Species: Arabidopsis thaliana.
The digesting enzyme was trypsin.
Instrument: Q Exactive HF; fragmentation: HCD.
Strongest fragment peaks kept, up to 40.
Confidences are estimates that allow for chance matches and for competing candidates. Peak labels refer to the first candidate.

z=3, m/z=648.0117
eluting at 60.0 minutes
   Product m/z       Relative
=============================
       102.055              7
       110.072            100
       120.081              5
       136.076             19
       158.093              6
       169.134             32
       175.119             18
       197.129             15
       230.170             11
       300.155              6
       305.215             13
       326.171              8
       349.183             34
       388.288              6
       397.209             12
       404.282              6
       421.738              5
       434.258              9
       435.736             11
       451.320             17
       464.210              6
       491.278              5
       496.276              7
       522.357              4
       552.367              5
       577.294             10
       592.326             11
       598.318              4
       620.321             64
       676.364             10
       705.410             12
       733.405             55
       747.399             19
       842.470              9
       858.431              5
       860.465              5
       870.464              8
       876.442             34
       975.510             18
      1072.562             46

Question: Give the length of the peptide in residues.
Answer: It has 15 residues.

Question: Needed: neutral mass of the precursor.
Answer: 1941.013 Da, i.e. (m/z − 1.00728) × 3.

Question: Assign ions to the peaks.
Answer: 175.119: y1+ +R, 349.183: y3+ +SS, 464.210: y4+ +D, 577.294: y5+ +I, 676.364: y6+ +V, 747.399: y7+ +A, 876.442: y8+ +E, 975.510: y9+ +V, 1072.562: y10+ +P, 434.258: b1+ +[+304.2071]-E, 491.278: b2+ +G, 620.321: b3+ +E, 733.405: b4+ +L, 870.464: b5+ +H, 435.736: b5++, 598.318: b8++ +PVE, 158.093: y1-NH3+, 858.431: y8-H2O+, 592.326: a3+, 705.410: a4+, 842.470: a5+, 169.134: internal PV-CO, 197.129: internal PV, 300.155: internal GEL, 326.171: internal PVE, 397.209: internal PVEA, 496.276: internal PVEAV, 102.055: imm. E, 110.072: imm. H, 305.215: intact tag

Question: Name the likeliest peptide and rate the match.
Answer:
1. [+304.2071]-EGELHPVEAVIDSSR	very strong

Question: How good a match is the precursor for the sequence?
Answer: The theoretical m/z is 648.0115, which gives an error of +0.2 ppm.

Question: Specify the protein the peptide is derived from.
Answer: (thale cress) hypothetical protein (At3g58600, A0A384KZ18), residues 101 to 115 (shared; other genes: 2).

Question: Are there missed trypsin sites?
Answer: None were missed.

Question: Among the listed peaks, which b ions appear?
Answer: b1, b2, b3, b4, b5 and b8.